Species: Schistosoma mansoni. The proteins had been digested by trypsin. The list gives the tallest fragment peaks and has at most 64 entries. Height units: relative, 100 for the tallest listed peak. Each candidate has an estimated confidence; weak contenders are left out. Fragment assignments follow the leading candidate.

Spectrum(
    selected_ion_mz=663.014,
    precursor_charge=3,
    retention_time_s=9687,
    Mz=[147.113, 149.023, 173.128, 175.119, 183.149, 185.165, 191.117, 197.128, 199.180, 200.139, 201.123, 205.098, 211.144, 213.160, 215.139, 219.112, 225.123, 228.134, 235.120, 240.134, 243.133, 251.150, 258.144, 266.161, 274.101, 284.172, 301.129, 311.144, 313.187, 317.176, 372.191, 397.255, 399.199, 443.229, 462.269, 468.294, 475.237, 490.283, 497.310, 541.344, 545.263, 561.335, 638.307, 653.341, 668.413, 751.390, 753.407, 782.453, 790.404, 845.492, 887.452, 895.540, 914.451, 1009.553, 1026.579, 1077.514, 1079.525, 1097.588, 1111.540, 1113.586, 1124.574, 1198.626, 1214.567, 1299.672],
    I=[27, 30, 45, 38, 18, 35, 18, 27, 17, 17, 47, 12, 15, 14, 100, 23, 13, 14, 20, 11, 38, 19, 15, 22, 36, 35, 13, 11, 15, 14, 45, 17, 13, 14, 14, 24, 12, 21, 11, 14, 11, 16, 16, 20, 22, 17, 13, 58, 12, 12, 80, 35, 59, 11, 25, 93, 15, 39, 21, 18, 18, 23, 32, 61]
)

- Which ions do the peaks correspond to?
  y1 +K 147.113, y2 +H 284.172, y3 +L 397.255, y4 +A 468.294, y6 +SL 668.413, y7 +N 782.453, y8 +L 895.540, y9 +M 1026.579, y11 +GD 1198.626, y12 +T 1299.672, b2 +EL 243.133, y2-H2O 266.161, y9-NH3 1009.553, y10-NH3 1124.574, b2-H2O 225.123, b3-H2O 372.191, b4-H2O 443.229, a2 215.139, internal-AGV 228.134, internal-GVT-H2O 240.134, internal-GVT 258.144, internal-TGD 274.101

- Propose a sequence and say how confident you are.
  ELFAAGVTGDMLNSLALHK
Posterior probability: 0.99

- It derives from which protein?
  Glucose-6-phosphate isomerase (G4VPH5), residues 439 to 457.

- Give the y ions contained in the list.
  y1, y2, y3, y4, y6, y7, y8, y9, y11 and y12.

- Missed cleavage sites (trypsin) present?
  No.